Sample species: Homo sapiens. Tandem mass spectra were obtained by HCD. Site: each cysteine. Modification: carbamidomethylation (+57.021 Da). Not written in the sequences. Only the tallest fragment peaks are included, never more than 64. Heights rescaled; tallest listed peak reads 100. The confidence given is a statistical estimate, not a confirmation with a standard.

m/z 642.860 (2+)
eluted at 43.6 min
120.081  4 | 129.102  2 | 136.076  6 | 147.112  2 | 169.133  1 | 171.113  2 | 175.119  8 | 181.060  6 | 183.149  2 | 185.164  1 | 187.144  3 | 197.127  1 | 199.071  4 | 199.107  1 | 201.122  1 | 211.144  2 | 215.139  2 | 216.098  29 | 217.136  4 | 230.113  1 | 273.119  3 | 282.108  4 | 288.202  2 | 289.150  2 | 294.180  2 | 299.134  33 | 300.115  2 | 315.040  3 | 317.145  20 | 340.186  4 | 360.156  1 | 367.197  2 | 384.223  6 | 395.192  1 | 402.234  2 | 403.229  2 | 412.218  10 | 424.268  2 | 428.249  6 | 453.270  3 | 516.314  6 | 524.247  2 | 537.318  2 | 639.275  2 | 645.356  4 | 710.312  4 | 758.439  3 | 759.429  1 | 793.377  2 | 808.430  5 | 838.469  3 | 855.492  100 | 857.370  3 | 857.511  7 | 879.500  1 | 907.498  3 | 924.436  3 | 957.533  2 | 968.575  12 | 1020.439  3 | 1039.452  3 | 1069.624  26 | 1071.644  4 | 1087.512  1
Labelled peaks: y1 175.119, y3 403.229, y4 516.314, y5 645.356, y6 758.439, y7 855.492, y7++ 428.249, y8 968.575, y9 1069.624, b2 216.098, b3 317.145, y7-NH3 838.469, b2-NH3 199.071, b3-H2O 299.134, b3-NH3 300.115, b4-H2O 412.218, a3 289.150, int. LP-CO 183.149, int. TL-CO 187.144, int. TL-H2O 197.127, int. LP 211.144, int. TL 215.139, int. QT 230.113, int. PLE 340.186, int. LPLE 453.270
Best hit: SQTLPLEIVER (almost certain, 99%)
Elemental formula: C56H97N15O19 | Calculated mass: 1283.7085 Da | Explained intensity: 73% | From protein: Endothelial lipase (LIPG, Q9Y5X9) | Residues: 379-389 | Taxon: Homo sapiens | Observed mass: 1283.705 Da